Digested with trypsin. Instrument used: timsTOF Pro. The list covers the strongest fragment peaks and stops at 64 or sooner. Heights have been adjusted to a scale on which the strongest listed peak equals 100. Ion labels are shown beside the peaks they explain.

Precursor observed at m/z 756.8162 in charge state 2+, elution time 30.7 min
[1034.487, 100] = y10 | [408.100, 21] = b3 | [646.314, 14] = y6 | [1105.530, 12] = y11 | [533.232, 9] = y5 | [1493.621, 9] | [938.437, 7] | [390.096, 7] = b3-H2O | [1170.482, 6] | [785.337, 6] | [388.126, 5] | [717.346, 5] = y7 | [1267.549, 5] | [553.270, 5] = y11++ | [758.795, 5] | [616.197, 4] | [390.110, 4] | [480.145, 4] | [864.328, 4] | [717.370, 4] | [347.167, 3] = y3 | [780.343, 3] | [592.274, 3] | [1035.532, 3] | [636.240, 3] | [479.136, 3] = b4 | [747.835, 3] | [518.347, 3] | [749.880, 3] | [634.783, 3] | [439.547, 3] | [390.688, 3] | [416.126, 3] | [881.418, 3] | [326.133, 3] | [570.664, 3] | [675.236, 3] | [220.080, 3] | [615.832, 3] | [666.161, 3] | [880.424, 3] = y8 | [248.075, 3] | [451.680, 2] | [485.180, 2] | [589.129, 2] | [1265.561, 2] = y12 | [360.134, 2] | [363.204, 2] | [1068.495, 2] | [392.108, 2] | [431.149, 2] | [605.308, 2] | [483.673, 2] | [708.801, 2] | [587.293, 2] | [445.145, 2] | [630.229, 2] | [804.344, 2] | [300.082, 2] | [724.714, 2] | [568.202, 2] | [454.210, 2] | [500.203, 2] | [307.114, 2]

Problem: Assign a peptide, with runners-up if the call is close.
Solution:
1) C(cam)SC(cam)APGYALGEDGR (confident, 99%)